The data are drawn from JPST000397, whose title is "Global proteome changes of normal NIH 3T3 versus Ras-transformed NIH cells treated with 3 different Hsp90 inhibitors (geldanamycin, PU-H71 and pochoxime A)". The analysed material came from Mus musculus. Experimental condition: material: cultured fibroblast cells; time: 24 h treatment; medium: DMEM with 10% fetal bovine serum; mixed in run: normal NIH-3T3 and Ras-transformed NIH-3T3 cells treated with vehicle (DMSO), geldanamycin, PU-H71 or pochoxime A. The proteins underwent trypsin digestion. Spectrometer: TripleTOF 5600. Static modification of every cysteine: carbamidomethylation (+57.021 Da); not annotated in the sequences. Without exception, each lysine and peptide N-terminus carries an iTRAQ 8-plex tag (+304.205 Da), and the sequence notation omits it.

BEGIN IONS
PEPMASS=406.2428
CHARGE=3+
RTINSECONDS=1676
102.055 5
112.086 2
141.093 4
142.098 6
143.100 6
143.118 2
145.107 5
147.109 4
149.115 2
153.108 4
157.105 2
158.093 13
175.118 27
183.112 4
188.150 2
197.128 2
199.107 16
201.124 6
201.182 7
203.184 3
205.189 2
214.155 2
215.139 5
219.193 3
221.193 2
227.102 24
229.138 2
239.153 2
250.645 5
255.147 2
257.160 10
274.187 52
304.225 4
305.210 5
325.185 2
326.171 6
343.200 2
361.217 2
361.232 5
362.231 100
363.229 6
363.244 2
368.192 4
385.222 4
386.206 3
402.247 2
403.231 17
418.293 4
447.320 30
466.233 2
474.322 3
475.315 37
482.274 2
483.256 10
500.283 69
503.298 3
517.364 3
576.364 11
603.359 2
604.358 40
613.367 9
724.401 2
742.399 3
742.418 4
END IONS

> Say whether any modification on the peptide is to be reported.
No modifications to list.

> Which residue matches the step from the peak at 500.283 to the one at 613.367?
The gap is 113.084, which matches leucine or isoleucine (L/I), residue mass 113.084.

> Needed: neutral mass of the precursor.
Neutral mass: 1215.707 Da; formula: (m/z − 1.00728) × 3.

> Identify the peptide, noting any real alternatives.
GIEIPEVR - very strong

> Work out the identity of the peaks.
{"175.118": "y1 +R", "274.187": "y2 +V", "403.231": "y3 +E", "500.283": "y4 +P", "250.645": "y4^2+", "613.367": "y5 +I", "742.418": "y6 +E", "362.231": "b1 +G", "475.315": "b2 +I", "604.358": "b3 +E", "158.093": "y1-17", "257.160": "y2-17", "385.222": "y3-18", "386.206": "y3-17", "482.274": "y4-18", "483.256": "y4-17", "724.401": "y6-18", "447.320": "a2", "576.364": "a3", "199.107": "internal PE-28", "227.102": "internal PE", "326.171": "internal PEV", "102.055": "immonium E", "112.086": "immonium R-17", "305.210": "tag ion"}

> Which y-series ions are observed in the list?
y1, y2, y3, y4, y5 and y6.

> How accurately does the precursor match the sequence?
The computed m/z is 406.2449; the error is therefore -5.3 ppm.

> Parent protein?
Dihydrolipoyl dehydrogenase, mitochondrial (Dld, O08749), residues 110 to 117.

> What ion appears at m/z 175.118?
The peak at m/z 175.118 is the ion y1, which here means the last residue (R), charge 1+.